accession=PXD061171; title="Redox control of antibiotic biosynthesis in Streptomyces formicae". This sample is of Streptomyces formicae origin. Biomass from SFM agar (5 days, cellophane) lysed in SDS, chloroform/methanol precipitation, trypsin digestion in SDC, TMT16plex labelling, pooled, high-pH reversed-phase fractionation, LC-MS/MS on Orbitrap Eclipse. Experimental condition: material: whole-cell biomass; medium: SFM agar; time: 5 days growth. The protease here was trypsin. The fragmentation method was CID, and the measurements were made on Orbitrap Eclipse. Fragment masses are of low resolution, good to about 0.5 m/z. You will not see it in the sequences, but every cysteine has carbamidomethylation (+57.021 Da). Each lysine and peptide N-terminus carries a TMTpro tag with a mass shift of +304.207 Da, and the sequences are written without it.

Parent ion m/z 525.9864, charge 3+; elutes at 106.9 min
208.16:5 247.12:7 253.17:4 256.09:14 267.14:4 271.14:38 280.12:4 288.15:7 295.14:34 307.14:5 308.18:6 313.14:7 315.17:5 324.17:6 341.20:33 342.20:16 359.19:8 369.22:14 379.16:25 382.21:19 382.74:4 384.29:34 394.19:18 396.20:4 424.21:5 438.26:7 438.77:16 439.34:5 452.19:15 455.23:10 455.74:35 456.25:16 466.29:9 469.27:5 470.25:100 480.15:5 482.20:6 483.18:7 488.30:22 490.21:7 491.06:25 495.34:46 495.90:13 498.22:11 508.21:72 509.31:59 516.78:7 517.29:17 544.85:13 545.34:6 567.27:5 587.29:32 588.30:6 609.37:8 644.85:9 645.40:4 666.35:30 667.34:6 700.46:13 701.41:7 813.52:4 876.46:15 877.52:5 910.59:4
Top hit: FDVPLLVEALR (firm)
Chemical formula: C68[13C]7H123N15[15N]2O19; Calculated mass: 1574.9357 Da; Error: +1.1 ppm; Share of listed intensity explained: 49%; Bond coverage: 9 of 10; Species: Streptomyces formicae
Identified fragments:
mz,ion
470.25,y4-H2O
495.34,b6^2
271.14,y2-NH3
455.74,y8^2
341.20,y3-H2O
587.29,y5
666.35,b3
488.30,y4
382.21,b4^2
438.77,b5^2
876.46,b5
452.19,b1
700.46,y6
544.85,b7^2
644.85,b9^2
609.37,b8^2
359.19,y3
288.15,y2
667.34,b3 13C
588.30,y5 13C
424.21,a1
567.27,b2
877.52,b5 13C
910.59,y8
813.52,y7